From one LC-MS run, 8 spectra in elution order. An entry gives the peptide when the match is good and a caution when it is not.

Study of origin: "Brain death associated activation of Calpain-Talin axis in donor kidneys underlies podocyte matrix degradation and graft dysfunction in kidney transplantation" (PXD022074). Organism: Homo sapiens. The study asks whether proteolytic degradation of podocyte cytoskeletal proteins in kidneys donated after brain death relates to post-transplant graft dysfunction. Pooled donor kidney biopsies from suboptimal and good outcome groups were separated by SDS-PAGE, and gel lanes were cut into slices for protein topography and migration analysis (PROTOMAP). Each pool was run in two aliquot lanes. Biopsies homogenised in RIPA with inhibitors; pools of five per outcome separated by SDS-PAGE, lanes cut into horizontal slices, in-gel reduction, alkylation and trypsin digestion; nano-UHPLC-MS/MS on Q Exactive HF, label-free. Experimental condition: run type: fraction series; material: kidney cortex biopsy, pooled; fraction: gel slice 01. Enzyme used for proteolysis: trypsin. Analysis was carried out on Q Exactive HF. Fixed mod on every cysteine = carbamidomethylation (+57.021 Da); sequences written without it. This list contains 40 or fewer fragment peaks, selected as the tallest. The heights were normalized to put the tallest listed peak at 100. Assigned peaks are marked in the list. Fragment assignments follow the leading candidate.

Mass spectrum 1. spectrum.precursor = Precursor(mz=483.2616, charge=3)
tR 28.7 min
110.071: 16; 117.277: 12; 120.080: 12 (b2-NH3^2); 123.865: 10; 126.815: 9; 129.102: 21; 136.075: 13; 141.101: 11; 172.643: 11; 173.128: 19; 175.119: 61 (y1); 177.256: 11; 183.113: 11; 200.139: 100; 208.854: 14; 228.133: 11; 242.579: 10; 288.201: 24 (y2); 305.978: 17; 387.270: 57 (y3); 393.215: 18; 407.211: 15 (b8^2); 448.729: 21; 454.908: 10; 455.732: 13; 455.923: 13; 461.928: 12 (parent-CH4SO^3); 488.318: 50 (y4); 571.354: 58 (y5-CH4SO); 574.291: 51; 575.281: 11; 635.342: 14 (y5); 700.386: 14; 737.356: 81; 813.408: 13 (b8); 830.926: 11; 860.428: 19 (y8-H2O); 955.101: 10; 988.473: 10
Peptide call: VRKADGGEM(+15.99)TVIR
Match confidence: 90%
Alternative assignments: n/a
Formula: C59H106N20O20S; Precursor mass error: +1.2 ppm; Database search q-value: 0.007; Protein's organism: Homo sapiens; Residues whose order the peaks leave open: V1-E8

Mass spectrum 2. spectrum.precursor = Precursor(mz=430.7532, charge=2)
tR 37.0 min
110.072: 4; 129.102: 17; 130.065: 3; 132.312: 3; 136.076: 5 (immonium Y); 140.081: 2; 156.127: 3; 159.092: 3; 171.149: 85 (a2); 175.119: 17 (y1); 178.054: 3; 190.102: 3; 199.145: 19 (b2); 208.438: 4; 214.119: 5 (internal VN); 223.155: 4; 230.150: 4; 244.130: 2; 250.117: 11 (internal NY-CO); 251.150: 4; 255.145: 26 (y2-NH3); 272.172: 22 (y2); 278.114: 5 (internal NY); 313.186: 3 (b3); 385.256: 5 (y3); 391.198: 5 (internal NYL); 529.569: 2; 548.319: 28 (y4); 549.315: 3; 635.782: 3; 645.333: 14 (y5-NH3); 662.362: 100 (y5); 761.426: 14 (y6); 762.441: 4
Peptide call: VVNYLPR
Match confidence: 99%
Alternative assignments: n/a
Formula: C40H65N11O10; Precursor mass error: +0.3 ppm; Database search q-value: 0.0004; Protein's organism: Homo sapiens; Residues whose order the peaks leave open: none

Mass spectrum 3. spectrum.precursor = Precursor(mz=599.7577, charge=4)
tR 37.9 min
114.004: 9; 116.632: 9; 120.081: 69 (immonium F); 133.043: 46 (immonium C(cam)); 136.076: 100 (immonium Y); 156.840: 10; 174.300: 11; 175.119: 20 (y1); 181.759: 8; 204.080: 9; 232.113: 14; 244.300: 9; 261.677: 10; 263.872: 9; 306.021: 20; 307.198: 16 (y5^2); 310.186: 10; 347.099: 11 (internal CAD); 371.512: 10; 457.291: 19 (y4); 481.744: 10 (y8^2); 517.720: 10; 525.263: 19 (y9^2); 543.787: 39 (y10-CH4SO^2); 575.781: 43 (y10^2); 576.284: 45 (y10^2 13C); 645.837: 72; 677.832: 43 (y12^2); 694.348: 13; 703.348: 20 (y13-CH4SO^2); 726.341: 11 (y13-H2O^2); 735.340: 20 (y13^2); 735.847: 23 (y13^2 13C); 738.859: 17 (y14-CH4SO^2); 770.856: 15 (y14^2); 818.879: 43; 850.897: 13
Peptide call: GSYECVCADGFTSM(+15.99)SDRPGKR
Match confidence: 90%
Alternative assignments: n/a
Formula: C96H150N30O36S3; Precursor mass error: +1.1 ppm; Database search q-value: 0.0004; Protein's organism: Homo sapiens; Residues whose order the peaks leave open: G1-C7, G10-F11, M14-D16, P18-K20

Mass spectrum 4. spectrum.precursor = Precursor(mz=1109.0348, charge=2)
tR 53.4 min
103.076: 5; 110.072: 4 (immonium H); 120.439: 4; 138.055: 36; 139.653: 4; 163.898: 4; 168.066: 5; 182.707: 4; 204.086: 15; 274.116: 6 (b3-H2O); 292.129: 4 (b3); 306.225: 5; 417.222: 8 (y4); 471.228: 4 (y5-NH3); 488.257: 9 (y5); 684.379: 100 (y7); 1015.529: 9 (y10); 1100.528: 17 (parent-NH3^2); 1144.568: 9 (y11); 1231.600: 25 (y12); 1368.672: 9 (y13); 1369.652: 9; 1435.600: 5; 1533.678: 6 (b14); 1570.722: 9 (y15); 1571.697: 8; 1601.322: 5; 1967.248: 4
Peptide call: GFSLELSDHSETMVPVAGQGR
Match confidence: 90%
Alternative assignments: n/a
Formula: C94H149N27O33S; Precursor mass error: +0.8 ppm; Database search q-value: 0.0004; Protein's organism: Homo sapiens; Residues whose order the peaks leave open: G1-S3, L4-L6, S7-D8, T12-V14, P15-V16, G18-R21

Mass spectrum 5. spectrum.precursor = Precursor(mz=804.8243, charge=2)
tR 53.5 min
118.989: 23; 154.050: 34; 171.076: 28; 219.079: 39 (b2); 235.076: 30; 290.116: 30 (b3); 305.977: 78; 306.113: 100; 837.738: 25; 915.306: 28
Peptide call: SMAMSEDFVM(+15.99)EMGK
Match confidence: 20%
Alternative assignments: SMAMSEDFVMEM(+15.99)GK [20%]; SM(+15.99)AMSEDFVMEMGK [10%]; SMAM(+15.99)SEDFVMEMGK [5%]

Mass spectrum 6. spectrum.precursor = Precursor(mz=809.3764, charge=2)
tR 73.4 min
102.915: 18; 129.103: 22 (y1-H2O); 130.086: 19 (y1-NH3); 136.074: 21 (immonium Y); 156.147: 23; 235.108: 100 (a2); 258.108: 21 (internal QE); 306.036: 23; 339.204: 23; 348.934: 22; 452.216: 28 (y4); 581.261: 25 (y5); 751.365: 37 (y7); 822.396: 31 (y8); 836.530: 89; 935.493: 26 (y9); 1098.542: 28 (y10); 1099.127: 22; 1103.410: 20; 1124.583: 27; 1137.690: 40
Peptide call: DFQEYLAAVESSMK
Match confidence: 90%
Alternative assignments: n/a
Formula: C71H108N16O25S; Precursor mass error: -0.6 ppm; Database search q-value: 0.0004; Protein's organism: Homo sapiens; Residues whose order the peaks leave open: D1-E4, A8-V9, S11-K14

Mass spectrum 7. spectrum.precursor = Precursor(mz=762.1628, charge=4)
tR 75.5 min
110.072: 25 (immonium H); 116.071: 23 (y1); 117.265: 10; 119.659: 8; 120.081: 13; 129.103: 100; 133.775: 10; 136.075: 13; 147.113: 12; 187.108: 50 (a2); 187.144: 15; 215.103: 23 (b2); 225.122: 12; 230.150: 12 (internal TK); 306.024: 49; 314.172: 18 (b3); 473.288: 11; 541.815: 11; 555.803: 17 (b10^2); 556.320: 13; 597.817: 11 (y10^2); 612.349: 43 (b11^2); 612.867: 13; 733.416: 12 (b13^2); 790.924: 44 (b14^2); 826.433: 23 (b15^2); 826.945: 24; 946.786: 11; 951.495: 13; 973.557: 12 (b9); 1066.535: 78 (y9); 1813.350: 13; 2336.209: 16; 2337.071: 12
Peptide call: DVVVGRHPLHLLEDAVTKPELRPCPTP
Match confidence: 90%
Alternative assignments: n/a
Formula: C135H221N39O39S; Precursor mass error: -0.3 ppm; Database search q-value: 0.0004; Protein's organism: Homo sapiens; Residues whose order the peaks leave open: D1-V2, V4-L9, L12-E13, V16-T17, P19-T26

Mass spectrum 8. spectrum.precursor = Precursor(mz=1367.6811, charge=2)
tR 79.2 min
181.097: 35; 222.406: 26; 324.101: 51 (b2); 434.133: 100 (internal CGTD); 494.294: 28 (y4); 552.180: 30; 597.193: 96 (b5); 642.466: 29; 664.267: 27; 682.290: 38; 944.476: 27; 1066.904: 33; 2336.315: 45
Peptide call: YCGTDIPSFITSVYNFLYVTFVK
Match confidence: 60%
Alternative assignments: n/a